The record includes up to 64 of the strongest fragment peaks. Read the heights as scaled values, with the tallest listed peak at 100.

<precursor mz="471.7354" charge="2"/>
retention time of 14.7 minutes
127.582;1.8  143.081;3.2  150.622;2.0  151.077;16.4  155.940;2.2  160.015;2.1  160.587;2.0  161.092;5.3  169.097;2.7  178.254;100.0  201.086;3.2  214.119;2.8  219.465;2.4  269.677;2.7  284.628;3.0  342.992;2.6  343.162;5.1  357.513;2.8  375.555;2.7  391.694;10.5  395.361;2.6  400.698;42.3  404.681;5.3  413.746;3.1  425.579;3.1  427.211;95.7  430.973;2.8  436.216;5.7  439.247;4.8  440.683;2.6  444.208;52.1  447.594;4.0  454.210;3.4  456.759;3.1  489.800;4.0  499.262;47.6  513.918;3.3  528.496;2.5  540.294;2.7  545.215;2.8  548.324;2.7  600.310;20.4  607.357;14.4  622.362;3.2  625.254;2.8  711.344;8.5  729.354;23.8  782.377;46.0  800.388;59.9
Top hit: AAAERPGEAA
How sure: 99%
Mods: none
Molecular formula: C38H63N13O15
Theoretical neutral mass: 941.4567 Da
Precursor error: -0.4 ppm
Cleavages seen: 7 of 9
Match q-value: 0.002
Protein: Myristoylated alanine-rich C-kinase substrate (MARCKS, P29966)
Residues: 14-23
Measured neutral mass: 941.456 Da
Peak annotations:
427.211: b9^2+
800.388: y8
444.208: y5
499.262: b5
782.377: b8
400.698: y8^2+
729.354: y7
600.310: y6
391.694: b8^2+
711.344: y7-H2O
436.216: y9^2+
161.092: y2
343.162: b4
143.081: b2
201.086: AE internal
214.119: b3

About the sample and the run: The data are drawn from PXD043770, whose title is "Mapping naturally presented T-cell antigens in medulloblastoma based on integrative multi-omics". The sample was sourced from Homo sapiens. Recorded for this sample: material: brain tumor tissue; clinical group: medulloblastoma; extract: HLA class I immunoprecipitation (W6/32). Protease treatment was omitted before the peptides were measured. MS instrument: Orbitrap Fusion Lumos | fragmentation: CID.